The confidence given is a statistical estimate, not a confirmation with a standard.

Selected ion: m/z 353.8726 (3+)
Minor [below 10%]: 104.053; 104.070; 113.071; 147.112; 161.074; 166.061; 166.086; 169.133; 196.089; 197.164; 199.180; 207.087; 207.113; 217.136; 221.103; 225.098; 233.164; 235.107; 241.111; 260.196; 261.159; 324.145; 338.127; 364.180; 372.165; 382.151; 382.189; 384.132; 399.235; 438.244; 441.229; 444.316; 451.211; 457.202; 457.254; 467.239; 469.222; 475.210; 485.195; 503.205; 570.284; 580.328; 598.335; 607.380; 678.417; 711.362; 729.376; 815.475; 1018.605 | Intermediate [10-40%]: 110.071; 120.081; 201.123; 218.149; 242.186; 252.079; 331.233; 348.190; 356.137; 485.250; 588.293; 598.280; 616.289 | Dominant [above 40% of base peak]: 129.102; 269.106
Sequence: LMHSFILKA, confident, 99%
Chemical formula: C50H82N12O11S
Calculated monoisotopic mass: 1058.5947 Da
Explained intensity: 45%
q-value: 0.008
From protein: Dynein light chain roadblock-type 1 (DYNLRB1, Q9NP97)
Position in protein: 45-53
Peak identities:
104.053: Imm-M
110.071: Imm-H
120.081: Imm-F
201.123: y2-NH3
217.136: a2
218.149: y2
331.233: y3
338.127: int. MHS-H2O
348.190: int. SFI
356.137: int. MHS
364.180: b3-H2O
372.165: int. HSF
382.189: b3
399.235: y7-H2O++
441.229: a4
444.316: y4
451.211: b4-H2O
469.222: b4
485.250: int. HSFI
503.205: int. MHSF
588.293: a5
598.280: b5-H2O
616.289: b5
678.417: y6
711.362: b6-H2O
729.376: b6
815.475: y7

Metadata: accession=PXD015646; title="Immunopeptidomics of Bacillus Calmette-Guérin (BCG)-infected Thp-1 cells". Recorded for this sample: organism: Homo sapiens infected with Mycobacterium bovis BCG; strain: THP-1; material: macrophage-like cells (PMA-differentiated); treatment: infection with BCG-GFP; extract: HLA class I-bound peptides (W6/32 immunoprecipitation); fraction: pooled even HPLC fractions. There was no protease digestion in this experiment. Instrument of acquisition: Orbitrap Fusion Lumos.